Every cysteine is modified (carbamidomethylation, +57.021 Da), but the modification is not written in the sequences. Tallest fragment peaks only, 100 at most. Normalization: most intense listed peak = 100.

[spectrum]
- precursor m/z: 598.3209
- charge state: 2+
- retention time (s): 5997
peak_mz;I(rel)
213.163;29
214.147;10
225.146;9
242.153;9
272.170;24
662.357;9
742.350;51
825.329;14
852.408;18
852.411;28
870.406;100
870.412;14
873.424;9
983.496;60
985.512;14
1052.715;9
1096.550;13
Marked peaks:
y6 870.406
y7 983.496
y5 742.350
b2 213.163
y2 272.170
y8 1096.550
IQ internal 242.153
Ranking: {"VLIQCFYPR": "99%"}
Mods: only the fixed ones
Error: +4.4 ppm
Matched intensity: 68%
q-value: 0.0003

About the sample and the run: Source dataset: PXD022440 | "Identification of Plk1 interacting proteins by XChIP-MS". In terms of species, the sample is from Xenopus laevis. Sample conditions: material: chromatin immunoprecipitate from sperm nuclei replicated in egg extract; extract: formaldehyde cross-linked chromatin immunoprecipitation, in-gel tryptic digest. Protein cleavage by trypsin. Instrument | TripleTOF 4600.